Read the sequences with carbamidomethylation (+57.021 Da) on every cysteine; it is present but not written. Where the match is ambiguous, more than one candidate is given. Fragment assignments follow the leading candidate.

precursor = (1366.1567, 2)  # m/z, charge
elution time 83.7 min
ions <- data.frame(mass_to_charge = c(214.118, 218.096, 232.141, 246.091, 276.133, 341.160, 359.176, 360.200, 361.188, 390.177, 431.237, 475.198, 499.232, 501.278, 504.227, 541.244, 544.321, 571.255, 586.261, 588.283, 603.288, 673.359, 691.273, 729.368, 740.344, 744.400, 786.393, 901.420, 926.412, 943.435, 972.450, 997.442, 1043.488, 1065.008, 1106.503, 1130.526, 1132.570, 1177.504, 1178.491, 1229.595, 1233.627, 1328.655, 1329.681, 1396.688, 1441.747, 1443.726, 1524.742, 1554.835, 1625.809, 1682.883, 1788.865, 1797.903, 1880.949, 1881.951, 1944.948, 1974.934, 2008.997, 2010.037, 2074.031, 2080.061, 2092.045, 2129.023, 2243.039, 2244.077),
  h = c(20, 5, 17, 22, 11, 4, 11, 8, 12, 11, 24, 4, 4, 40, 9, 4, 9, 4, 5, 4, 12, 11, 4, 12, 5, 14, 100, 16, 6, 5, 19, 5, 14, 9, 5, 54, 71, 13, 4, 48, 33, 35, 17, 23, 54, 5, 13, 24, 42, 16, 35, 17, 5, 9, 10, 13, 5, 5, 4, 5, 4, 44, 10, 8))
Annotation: 232.141 [y(2) +GR], 360.200 [y(3) +Q], 431.237 [y(4) +A], 544.321 [y(5) +I], 673.359 [y(6) +E], 744.400 [y(7) +A], 1132.570 [y(10) +PYQ], 1233.627 [y(11) +T], 1396.688 [y(12) +Y], 1524.742 [y(13) +Q], 1625.809 [y(14) +T], 1788.865 [y(15) +Y], 1974.934 [y(16) +W], 2129.023 [y(18) +PG], 1065.008 [y(18)^2], 2243.039 [y(19) +N], 214.118 [b(2) +NV], 361.188 [b(3) +F], 603.288 [b(5) +QN], 943.435 [b(8) +PGW], 1106.503 [b(9) +Y], 586.261 [b(5)-NH3], 740.344 [b(7)-NH3], 926.412 [b(8)-NH3], 276.133 [internal-FQ], 341.160 [internal-PGW], 390.177 [internal-FQN], 504.227 [internal-PGWY]
Rank 1: NVFQNPGWYTQYTPYQAEIAQGR
Posterior probability: 90%
Calculated monoisotopic mass: 2730.2827 Da | Error: +5.9 ppm | Share of listed intensity explained: 44%

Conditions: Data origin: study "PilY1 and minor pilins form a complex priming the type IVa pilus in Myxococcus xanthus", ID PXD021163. Sample source (organism): Myxococcus xanthus DK 1622. Conditions of this sample: strain: DK1622 derivative. Digestion: trypsin. Tandem mass spectra were obtained on Q Exactive.